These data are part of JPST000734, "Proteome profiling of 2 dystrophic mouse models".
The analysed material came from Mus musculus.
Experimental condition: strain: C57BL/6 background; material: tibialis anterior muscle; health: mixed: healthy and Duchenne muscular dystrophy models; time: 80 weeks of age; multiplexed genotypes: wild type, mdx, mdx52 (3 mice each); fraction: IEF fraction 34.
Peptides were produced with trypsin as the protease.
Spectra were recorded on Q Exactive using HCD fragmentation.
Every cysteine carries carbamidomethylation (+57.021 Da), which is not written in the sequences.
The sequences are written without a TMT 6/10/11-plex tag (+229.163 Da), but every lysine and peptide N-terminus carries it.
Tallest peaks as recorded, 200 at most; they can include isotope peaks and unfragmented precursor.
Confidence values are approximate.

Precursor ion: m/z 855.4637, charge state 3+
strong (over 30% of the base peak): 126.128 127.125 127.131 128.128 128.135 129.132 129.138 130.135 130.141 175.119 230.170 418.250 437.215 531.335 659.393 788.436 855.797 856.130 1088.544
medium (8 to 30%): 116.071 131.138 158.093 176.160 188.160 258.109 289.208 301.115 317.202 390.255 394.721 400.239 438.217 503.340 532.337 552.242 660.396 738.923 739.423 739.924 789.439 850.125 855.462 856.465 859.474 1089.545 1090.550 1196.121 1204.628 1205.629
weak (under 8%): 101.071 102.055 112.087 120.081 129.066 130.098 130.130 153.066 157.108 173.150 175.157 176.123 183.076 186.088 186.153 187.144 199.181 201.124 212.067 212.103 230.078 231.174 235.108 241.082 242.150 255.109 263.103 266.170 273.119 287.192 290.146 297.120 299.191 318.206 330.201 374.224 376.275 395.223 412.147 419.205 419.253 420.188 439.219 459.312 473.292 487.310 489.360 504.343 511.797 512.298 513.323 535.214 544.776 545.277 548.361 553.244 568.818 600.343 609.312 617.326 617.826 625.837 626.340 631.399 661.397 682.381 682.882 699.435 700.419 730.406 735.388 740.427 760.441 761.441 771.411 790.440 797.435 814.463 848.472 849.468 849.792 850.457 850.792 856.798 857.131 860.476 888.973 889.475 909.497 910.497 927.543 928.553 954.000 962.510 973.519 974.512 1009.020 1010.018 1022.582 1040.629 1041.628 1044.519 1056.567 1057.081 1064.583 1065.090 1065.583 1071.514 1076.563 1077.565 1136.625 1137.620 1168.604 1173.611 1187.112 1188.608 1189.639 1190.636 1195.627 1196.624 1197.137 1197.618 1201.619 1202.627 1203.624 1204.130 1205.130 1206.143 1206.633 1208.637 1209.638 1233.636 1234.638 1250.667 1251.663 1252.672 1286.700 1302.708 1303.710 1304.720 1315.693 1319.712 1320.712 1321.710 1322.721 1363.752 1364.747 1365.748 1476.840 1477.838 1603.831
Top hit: STLQEANDILNNLKDFDR [secure]
Precursor mass error: +1.8 ppm | Share of listed intensity explained: 82% | Bond coverage: 17 of 17 | Protein: Laminin subunit gamma-1 (Lamc1, P02468) | Protein positions: 1356-1373 | Precursor neutral mass: 2563.369 Da | Order not fixed by the main ion series: none
Fragment assignments: 175.119 (y1+); 437.215 (y3+); 130.135 (tag reporter); 230.170 (whole tag); 129.138 (tag reporter); 130.141 (tag reporter); 128.135 (tag reporter); 129.132 (tag reporter); 659.393 (b4+); 128.128 (tag reporter); 127.131 (tag reporter); 126.128 (tag reporter); 531.335 (b3+); 855.797 (p+++ iso1); 127.125 (tag reporter); 1088.544 (b8+); 418.250 (b2+); 788.436 (b5+); 856.130 (p+++ iso2); 131.138 (tag reporter); 317.202 (b1+); 1089.545 (b8+ iso1); 738.923 (y10++); 739.423 (y10++ iso1); 660.396 (b4+ iso1); 855.462 (p+++); 503.340 (a3+); 789.439 (b5+ iso1); 859.474 (b6+); 856.465 (p+++ iso3); 438.217 (y3+ iso1); 532.337 (b3+ iso1); 158.093 (y1-NH3+); 1196.121 (b17++ iso1); 739.924 (y10++ iso2); 390.255 (a2+); 289.208 (a1+); 400.239 (b2-H2O+); 552.242 (y4+); 301.115 (int AND); 1090.550 (b8+ iso2); 258.109 (int QE); 860.476 (b6+ iso1); 973.519 (b7+); 760.441 (a5+); 1065.090 (b15++ iso1); 1250.667 (y8+); 112.087 (imm(R-NH3)); 231.174 (whole tag iso1); 419.253 (b2+ iso1); 230.078 (int ND); 1195.627 (b17++); 631.399 (a4+); 176.123 (y1+ iso1); 1363.752 (y9+); 273.119 (y2-NH3+); 290.146 (y2+); 1201.619 (b9+); 909.497 (y5+); 1364.747 (y9+ iso1); 568.818 (y7++); 120.081 (imm(F)); 513.323 (b3-H2O+); 682.381 (y9++); 1065.583 (b15++ iso2); 1022.582 (y6+); 1071.514 (b8-NH3+); 1064.583 (b15++); 1196.624 (b17++ iso2); 1251.663 (y8+ iso1); 740.427 (y10++ iso3); 439.219 (y3+ iso2); 157.108 (y1-H2O+); 511.797 (y6++); 735.388 (int KDFD); 102.055 (imm(E)); 1187.112 (b17-NH3++); 1136.625 (y7+); 730.406 (y10-NH3++); 318.206 (b1+ iso1); 1234.638 (y8-NH3+ iso1); 682.882 (y9++ iso1); 101.071 (imm(Q)); 661.397 (b4+ iso2); 242.150 (int LQ); 700.419 (int NLKD); 1252.672 (y8+ iso2); 504.343 (a3+ iso1); 263.103 (int DF); 535.214 (y4-NH3+); 617.326 (y8-NH3++); 1233.636 (y8-NH3+); 771.411 (b5-NH3+); 849.792 (p-NH3+++); 420.188 (y3-NH3+); 473.292 (int KD); 1137.620 (y7+ iso1); 790.440 (b5+ iso2); 1365.748 (y9+ iso2); 617.826 (y8-NH3++ iso1); 910.497 (y5+ iso1); 553.244 (y4+ iso1); 186.088 (int AN); 130.130 (tag reporter); 888.973 (y13++); 625.837 (y8++); 419.205 (y3-H2O+); 1202.627 (b9+ iso1); 1476.840 (y10+); 761.441 (a5+ iso1); 1203.624 (b9+ iso2); 235.108 (int DF-CO); 1009.020 (y15-NH3++); 1477.838 (y10+ iso1); 512.298 (y6++ iso1); 699.435 (int NNLK)